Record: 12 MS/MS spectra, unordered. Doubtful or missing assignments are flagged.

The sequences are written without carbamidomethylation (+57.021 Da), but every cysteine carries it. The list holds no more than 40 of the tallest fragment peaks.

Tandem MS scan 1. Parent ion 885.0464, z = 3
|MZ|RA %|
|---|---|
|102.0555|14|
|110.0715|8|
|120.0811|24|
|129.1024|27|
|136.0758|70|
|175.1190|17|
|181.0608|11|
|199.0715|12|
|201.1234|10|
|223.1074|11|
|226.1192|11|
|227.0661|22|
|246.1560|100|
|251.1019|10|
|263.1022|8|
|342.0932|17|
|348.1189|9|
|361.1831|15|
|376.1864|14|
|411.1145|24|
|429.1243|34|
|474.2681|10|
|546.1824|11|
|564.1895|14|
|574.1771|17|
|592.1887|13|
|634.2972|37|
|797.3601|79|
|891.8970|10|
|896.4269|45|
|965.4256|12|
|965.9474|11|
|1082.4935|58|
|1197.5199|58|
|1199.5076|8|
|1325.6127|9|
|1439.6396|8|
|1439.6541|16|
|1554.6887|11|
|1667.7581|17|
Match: no confident match
Neutral mass: 2652.117 Da

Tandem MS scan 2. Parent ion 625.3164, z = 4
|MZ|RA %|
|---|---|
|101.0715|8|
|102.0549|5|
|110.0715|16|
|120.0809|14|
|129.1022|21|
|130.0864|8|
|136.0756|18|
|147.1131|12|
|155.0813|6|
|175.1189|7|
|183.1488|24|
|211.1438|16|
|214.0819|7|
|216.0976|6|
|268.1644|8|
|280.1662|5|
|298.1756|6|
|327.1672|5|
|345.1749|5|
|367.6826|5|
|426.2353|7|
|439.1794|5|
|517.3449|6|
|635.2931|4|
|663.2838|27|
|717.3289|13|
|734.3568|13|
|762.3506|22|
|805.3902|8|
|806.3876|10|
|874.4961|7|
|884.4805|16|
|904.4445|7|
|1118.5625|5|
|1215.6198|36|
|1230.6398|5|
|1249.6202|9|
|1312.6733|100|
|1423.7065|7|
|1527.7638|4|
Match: QPISCVKEEIQETQ[Deamidated]TPTHSRK isolated at M+1 0.15; alternatively QPISCVKEEIQ[Deamidated]ETQTPTHSRK isolated at M+1 0.15; alternatively QPISCVKEEIQETQTPTHSRK isolated at M+2 0.10
The 1 Da shift has two readings: isotope or deamidation.
Neutral mass: 2497.236 Da (M+1 peak)
Assignments (best match):
mz,ion
1312.6733,b11+
129.1022,y1-H2O+
110.0715,imm(H)
147.1131,y1+
101.0715,a1+
130.0864,y1-NH3+
426.2353,b4+
1423.7065,b12-H2O+
298.1756,int. PIS
102.0549,imm(E)
280.1662,int. PIS-H2O

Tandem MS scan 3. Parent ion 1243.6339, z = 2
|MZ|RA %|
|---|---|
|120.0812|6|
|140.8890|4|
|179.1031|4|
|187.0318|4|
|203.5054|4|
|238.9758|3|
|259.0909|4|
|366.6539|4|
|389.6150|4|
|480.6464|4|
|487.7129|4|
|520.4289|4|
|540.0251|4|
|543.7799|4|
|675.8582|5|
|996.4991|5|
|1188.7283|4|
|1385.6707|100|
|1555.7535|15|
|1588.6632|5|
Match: EEAVQFLLGLPPGEEMELVTQR isolated at M+1 0.55
Neutral mass: 2485.253 Da (M+1 peak)
Assignments:
mz,ion
1385.6707,y12+
1555.7535,y14+
120.0812,imm(F)
259.0909,b2+

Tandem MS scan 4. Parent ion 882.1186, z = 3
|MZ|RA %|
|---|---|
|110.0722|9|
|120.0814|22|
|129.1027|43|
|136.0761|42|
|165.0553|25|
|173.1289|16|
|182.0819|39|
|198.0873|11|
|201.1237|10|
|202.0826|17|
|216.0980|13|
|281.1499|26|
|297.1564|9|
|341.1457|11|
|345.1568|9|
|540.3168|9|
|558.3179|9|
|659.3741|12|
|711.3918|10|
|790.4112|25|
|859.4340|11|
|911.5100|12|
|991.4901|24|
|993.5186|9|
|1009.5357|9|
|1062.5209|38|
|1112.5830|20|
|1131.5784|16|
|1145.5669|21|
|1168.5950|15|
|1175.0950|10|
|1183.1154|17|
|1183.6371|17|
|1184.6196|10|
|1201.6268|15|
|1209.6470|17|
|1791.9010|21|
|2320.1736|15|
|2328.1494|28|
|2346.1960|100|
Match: KLNTTTMSNATANSSIRPIFGGTVY 0.90
Chemical formula: C114H186N32O38S
Precursor mass error: +0.5 ppm
Explained intensity: 62%
Neutral mass: 2643.334 Da
Assignments:
mz,ion
2346.1960,b23-H2O+
136.0761,imm(Y)
182.0819,y1+
1062.5209,b10+
281.1499,y2+
790.4112,b7+
991.4901,b9+
120.0814,imm(F)
1791.9010,b17+
1145.5669,b11-H2O+
1209.6470,y11+
202.0826,int. SN
173.1289,int. SI-CO
216.0980,int. NT
659.3741,b6+
198.0873,int. NT-H2O
859.4340,b8-H2O+
201.1237,int. SI
558.3179,b5+
1009.5357,y9+
540.3168,b5-H2O+

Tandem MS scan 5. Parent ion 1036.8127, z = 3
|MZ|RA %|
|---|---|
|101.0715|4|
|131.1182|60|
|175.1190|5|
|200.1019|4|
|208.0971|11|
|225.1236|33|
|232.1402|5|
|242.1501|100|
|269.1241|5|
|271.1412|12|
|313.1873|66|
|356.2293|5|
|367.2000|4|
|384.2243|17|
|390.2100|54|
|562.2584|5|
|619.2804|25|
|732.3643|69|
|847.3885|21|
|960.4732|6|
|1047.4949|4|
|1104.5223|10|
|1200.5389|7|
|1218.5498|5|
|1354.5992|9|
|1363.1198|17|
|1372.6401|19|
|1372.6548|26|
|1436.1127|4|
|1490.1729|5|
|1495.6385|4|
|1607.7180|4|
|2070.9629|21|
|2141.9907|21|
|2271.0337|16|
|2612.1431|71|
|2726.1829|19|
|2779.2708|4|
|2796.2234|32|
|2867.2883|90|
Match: LQAALDD[Dehydrated]EEAGGRPAMEPGNGSLDLGGDSAGR 0.40; alternatively LQAALD[Dehydrated]DEEAGGRPAMEPGNGSLDLGGDSAGR 0.40
Positional isomers that this scan does not fully resolve.
Neutral mass: 3107.416 Da
Assignments (best match):
mz,ion
242.1501,b2+
2867.2883,y30+
2612.1431,y27+
732.3643,y8+
313.1873,b3+
390.2100,y4+
225.1236,b2-NH3+
2796.2234,y29+
619.2804,y7+
847.3885,y9+
2141.9907,y23+
2070.9629,y22+
1372.6401,y15+
1363.1198,y28++
384.2243,b4+
2271.0337,y24+
271.1412,int. QAA
1104.5223,y12+
1354.5992,y28-NH3++
1200.5389,y25++
960.4732,y10+
269.1241,int. PGN
356.2293,a4+
562.2584,y6+
175.1190,y1+
232.1402,y2+
367.2000,b4-NH3+
1047.4949,y11+
101.0715,imm(Q)
200.1019,int. QA

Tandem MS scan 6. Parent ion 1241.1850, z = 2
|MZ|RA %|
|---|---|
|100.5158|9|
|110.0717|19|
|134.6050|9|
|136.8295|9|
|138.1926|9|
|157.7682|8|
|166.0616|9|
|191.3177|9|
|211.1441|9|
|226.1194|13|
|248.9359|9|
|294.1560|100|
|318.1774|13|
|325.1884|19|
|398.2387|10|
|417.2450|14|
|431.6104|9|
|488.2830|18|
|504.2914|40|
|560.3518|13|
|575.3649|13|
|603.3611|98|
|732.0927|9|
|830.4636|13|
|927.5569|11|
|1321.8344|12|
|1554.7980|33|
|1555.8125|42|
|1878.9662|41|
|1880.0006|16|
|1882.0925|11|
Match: [Carbamyl]-IHPLVPQVPGPVTAAMATGLAVNGK 0.40
Neutral mass: 2480.355 Da
Assignments:
mz,ion
294.1560,b2+
603.3611,b5+
504.2914,b4+
110.0717,imm(H)
325.1884,int. VPQ
488.2830,y5+
417.2450,y4+
226.1194,int. PQ
318.1774,y3+
575.3649,a5+
398.2387,int. LAVN
211.1441,int. PL

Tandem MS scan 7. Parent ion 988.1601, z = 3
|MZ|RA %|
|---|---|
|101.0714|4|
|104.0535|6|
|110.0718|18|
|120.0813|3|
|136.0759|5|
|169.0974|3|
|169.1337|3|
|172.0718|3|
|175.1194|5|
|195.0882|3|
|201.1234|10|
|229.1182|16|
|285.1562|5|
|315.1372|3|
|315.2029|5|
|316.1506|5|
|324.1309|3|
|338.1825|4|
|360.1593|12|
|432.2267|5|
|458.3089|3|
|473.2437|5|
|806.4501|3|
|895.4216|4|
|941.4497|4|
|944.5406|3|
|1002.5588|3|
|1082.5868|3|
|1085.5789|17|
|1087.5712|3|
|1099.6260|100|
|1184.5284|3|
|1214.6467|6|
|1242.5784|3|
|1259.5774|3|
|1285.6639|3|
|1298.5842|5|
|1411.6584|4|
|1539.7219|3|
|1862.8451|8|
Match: DLMLMSHLQDNIQHADPPVQILYNR isolated at M+1 0.90
Chemical formula: C129H205N37O39S2
Explained intensity: 75%
Neutral mass: 2961.458 Da (M+1 peak)
Assignments:
mz,ion
1099.6260,y9+
110.0718,imm(H)
229.1182,b2+
360.1593,b3+
201.1234,a2+
1862.8451,b16+
1214.6467,y10+
104.0535,imm(M)
136.0759,imm(Y)
473.2437,b4+
175.1194,y1+
1298.5842,b11+
338.1825,int. SHL
1411.6584,b12+
101.0714,imm(Q)
941.4497,b8+
1002.5588,y8+
324.1309,int. HAD
1082.5868,y9-NH3+
1539.7219,b13+
806.4501,y6+
1184.5284,b10+

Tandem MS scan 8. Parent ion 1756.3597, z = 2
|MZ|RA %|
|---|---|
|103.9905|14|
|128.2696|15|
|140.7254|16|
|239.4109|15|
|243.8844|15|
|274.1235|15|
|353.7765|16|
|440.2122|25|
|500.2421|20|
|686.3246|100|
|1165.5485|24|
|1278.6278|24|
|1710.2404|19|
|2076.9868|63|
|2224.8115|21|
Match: ENLMTPSNMGVIFGPTLMRAQEDTVAAMMNIK isolated at M+1 0.45
Neutral mass: 3510.705 Da (M+1 peak)
Assignments:
mz,ion
686.3246,b6+
2076.9868,y19+
274.1235,int. AAM

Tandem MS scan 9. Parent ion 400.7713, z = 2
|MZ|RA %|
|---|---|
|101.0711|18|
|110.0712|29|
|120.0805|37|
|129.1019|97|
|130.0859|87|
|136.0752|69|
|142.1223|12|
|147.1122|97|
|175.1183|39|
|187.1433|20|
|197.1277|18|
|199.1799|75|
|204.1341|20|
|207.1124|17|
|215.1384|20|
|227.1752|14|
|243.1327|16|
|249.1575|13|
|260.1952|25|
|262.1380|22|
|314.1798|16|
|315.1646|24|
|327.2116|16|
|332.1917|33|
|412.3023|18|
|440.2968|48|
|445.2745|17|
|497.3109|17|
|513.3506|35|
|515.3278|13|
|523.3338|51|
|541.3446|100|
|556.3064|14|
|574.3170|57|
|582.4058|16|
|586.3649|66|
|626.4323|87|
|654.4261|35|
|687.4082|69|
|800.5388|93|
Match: RGILTLK 0.35
Neutral mass: 799.528 Da
Assignments:
mz,ion
541.3446,b5+
129.1019,y1-H2O+
147.1122,y1+
130.0859,y1-NH3+
626.4323,a6+
523.3338,b5-H2O+
440.2968,b4+
654.4261,b6+
513.3506,a5+
260.1952,y2+
412.3023,a4+
327.2116,b3+

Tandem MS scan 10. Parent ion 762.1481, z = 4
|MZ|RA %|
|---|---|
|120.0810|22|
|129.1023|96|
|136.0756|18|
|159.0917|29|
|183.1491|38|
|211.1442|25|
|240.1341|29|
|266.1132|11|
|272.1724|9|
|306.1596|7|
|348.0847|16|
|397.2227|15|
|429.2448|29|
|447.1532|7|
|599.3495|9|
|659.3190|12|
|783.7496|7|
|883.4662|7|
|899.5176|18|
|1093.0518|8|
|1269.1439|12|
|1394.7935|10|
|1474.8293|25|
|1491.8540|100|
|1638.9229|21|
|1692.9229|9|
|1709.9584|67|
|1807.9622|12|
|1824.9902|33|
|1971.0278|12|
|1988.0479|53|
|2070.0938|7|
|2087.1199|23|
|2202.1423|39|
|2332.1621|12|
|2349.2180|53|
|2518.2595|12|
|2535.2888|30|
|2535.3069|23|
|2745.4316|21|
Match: EK[Carbamyl]PLWFDVYDAFPPLREPVFQRPR 0.45
Neutral mass: 3044.563 Da
Assignments:
mz,ion
1491.8540,y12+
1709.9584,y14+
1988.0479,y16+
2349.2180,y19+
2202.1423,y18+
183.1491,int. PL-CO
1824.9902,y15+
2535.2888,y20+
159.0917,imm(W)
211.1442,int. PL
1474.8293,y12-NH3+
2087.1199,y17+
120.0810,imm(F)
1638.9229,y13+
2745.4316,y22+
136.0756,imm(Y)
899.5176,y7+
397.2227,int. PLW
1807.9622,y15-NH3+
2518.2595,y20-NH3+
659.3190,int. PLWFD
1971.0278,y16-NH3+
1394.7935,y11+
272.1724,y2+
1692.9229,y14-NH3+
1093.0518,y18-NH3++
2070.0938,y17-NH3+
883.4662,y21+++
783.7496,y19+++

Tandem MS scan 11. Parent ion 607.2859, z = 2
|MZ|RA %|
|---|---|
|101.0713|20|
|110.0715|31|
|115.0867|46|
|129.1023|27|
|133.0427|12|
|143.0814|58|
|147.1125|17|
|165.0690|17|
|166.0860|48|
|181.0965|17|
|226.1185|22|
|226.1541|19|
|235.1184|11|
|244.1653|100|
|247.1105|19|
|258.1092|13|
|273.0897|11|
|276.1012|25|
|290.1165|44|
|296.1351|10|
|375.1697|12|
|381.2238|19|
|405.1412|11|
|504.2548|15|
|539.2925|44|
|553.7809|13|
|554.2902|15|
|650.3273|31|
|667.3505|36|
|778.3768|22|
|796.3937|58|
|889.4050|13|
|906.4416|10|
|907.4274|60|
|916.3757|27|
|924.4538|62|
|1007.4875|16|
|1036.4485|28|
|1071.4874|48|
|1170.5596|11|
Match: [Carbamyl]-VM[Oxidation]QEQGTHPK 0.70
Neutral mass: 1212.557 Da
Assignments:
mz,ion
244.1653,y2+
924.4538,y8+
907.4274,y8-NH3+
143.0814,b1+
796.3937,y7+
1071.4874,y9+
115.0867,a1+
539.2925,y5+
290.1165,b2+
667.3505,y6+
110.0715,imm(H)
650.3273,y6-NH3+
129.1023,y1-H2O+
276.1012,int. M[Oxidation]Q
226.1185,b2-CH4SO+
778.3768,y7-H2O+
101.0713,imm(Q)
381.2238,y3+
226.1541,y2-H2O+
147.1125,y1+
1007.4875,y9-CH4SO+
258.1092,int. QE
405.1412,int. M[Oxidation]QE
235.1184,int. HP
296.1351,int. GTH
906.4416,y8-H2O+

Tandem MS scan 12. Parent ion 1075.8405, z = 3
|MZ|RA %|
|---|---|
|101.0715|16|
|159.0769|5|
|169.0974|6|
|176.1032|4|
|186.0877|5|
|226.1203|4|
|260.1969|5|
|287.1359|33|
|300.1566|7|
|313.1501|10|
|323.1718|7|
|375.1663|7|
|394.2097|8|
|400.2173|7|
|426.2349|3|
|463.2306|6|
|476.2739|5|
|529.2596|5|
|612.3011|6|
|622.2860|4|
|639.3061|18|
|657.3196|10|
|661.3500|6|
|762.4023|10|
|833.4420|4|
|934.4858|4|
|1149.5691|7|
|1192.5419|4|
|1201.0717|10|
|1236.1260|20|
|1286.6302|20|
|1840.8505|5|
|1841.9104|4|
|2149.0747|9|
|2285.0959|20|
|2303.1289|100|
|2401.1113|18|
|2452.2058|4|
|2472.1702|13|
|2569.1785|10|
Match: TGQLEGAPAPGPAAS[Phospho]PQTLDHSGATATGGASELK 0.75; alternatively TGQLEGAPAPGPAASPQT[Phospho]LDHSGATATGGASELK 0.10
Positional isomers that this scan does not fully resolve.
Neutral mass: 3224.500 Da
Assignments (best match):
mz,ion
2303.1289,y25-H3PO4+
287.1359,b3+
1236.1260,y27-H3PO4++
1286.6302,y14+
639.3061,b7-H2O+
2401.1113,y25+
101.0715,imm(Q)
2472.1702,y26+
2569.1785,y27+
1201.0717,y25++
762.4023,y8+
657.3196,b7+
2149.0747,y23-H3PO4+
394.2097,int. PGPAA
400.2173,b4+
323.1718,int. PAPG
300.1566,int. LEG
1149.5691,y13+
661.3500,y7+
169.0974,int. AP
476.2739,y4+
260.1969,y2+
186.0877,int. GQ
159.0769,b2+
529.2596,b5+
226.1203,int. PQ
1192.5419,y25-NH3++
934.4858,y10+
833.4420,y9+
1841.9104,b20-H3PO4+

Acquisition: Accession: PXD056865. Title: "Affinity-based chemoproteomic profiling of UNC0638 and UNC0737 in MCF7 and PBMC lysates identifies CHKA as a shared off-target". organism=Homo sapiens. enzyme=trypsin. Tandem mass spectra were obtained on Q Exactive. The software merged each recognised isotope cluster into one peak at charge 1.